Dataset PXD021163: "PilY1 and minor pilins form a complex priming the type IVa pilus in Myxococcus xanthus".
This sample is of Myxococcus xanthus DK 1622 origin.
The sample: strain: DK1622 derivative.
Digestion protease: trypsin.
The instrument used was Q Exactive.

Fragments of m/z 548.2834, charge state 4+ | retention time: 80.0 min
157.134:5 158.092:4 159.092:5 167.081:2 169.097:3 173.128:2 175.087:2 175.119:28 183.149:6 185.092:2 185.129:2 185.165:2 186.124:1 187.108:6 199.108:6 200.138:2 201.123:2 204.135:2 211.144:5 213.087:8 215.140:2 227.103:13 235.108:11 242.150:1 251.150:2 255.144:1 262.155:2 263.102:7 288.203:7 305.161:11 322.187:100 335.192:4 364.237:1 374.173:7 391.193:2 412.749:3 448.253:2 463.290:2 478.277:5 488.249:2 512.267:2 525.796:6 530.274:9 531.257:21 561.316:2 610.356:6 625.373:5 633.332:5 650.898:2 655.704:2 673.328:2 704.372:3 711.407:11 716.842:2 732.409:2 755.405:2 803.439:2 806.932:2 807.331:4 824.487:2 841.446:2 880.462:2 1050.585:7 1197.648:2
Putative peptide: APDFFDTAKFPEITFKSTK (0.90)
PTMs: none; Chemical formula: C104H152N22O30; Monoisotopic mass: 2189.1045 Da; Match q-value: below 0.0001; Species: Myxococcus xanthus; Neutral mass: 2189.104 Da
Assigned peaks: y3 = 335.192, y4 = 463.290, y5 = 610.356, y6 = 711.407, y7 = 824.487, y7^2 = 412.749, y9 = 1050.585, y9^2 = 525.796, y10 = 1197.648, y14^2 = 806.932, y15^2 = 880.462, b2 = 169.097, y3-18^2 = 159.092